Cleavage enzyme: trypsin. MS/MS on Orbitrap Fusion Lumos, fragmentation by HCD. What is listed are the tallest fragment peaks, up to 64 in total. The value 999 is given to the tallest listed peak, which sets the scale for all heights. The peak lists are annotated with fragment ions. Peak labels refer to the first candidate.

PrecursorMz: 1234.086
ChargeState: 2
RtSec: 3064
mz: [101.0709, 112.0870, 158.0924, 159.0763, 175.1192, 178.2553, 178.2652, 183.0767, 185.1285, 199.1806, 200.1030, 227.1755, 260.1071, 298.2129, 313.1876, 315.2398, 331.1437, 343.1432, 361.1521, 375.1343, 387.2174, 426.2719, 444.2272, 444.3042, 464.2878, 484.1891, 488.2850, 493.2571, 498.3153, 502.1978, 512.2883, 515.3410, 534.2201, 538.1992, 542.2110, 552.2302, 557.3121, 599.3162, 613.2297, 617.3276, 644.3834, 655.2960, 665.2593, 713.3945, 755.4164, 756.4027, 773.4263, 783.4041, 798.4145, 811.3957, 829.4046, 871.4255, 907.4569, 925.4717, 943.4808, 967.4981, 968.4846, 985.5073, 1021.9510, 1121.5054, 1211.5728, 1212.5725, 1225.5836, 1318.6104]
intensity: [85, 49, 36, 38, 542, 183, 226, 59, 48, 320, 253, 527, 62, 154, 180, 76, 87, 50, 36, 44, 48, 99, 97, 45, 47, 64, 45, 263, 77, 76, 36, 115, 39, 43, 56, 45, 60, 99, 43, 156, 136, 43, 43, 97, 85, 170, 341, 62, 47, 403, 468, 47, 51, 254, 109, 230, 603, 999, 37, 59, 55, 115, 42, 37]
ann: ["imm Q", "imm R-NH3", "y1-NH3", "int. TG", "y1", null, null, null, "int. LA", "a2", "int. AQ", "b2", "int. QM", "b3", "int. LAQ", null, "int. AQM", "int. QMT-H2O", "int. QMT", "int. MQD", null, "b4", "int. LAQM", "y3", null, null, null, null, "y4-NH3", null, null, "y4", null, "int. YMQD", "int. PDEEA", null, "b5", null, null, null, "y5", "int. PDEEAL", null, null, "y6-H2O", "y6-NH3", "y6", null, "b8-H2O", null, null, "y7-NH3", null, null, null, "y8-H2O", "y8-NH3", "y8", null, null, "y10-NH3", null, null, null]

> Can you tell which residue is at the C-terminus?
Arginine (R).

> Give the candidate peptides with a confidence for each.
1. ILAQMTGTEYMQDPDEEALRR, secure

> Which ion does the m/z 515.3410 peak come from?
At m/z 515.3410: y4, corresponding to the last 4 residues (ALRR), charge 1+.

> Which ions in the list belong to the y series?
y1, y3, y4, y5, y6 and y8.

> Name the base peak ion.
At m/z 985.5073 the ion is y8, which denotes the last 8 residues (PDEEALRR), charge 1+.

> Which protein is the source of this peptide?
LIM domain-binding protein 3 (Ldb3, Q9JKS4), residues 274 to 294.